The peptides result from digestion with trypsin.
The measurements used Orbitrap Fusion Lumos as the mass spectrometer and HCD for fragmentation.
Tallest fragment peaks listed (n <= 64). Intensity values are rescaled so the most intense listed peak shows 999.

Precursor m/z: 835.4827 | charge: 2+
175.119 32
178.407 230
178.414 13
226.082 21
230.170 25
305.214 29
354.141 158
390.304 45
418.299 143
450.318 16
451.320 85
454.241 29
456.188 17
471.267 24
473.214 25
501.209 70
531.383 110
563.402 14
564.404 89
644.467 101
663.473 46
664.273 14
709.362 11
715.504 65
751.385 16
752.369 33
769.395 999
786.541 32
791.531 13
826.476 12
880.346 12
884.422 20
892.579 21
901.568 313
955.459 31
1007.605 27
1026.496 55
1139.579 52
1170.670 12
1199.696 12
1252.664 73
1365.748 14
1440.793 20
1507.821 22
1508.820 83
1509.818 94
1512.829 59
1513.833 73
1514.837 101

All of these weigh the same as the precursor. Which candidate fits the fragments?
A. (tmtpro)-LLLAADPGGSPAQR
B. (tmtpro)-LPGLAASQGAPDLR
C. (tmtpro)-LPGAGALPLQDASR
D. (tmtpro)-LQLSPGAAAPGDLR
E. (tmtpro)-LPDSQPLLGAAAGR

(A)

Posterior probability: 99%
Identified fragments:
m/z 175.119: y1
m/z 305.214: intact tag
m/z 390.304: a1
m/z 418.299: b1
m/z 454.241: y4-NH3
m/z 471.267: y4
m/z 531.383: b2
m/z 644.467: b3
m/z 715.504: b4
m/z 751.385: y8-H2O
m/z 752.369: y8-NH3
m/z 769.395: y8
m/z 786.541: b5
m/z 826.476: precursor-H2O^2
m/z 884.422: y9
m/z 901.568: b6
m/z 955.459: y10
m/z 1026.496: y11
m/z 1139.579: y12
m/z 1199.696: b10
m/z 1252.664: y13